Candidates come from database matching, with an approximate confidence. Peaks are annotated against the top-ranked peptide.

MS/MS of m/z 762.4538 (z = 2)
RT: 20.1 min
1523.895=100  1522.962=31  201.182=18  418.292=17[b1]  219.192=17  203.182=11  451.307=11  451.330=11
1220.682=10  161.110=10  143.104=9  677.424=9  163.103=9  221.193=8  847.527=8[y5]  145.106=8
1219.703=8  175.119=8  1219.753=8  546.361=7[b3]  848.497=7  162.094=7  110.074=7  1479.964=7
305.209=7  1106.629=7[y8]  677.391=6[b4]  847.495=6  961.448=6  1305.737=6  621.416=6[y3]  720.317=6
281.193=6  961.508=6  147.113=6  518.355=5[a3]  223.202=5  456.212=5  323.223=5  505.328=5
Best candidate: [iTRAQ8plex]-LGAMPEGLK[iTRAQ8plex]
Reliability: very likely
Next best: nothing close
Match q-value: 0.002
Order not fixed by the main ion series: G2-A3, P5-E6, G7-K9

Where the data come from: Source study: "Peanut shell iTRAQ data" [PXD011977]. The material is from Arachis hypogaea. Recorded for this sample: run type: fraction series; material: shell; extract: high-pH reversed-phase peptide fraction; itraq channels: mixed treatment conditions. Proteins were digested with trypsin. The instrument in this experiment was TripleTOF 5600.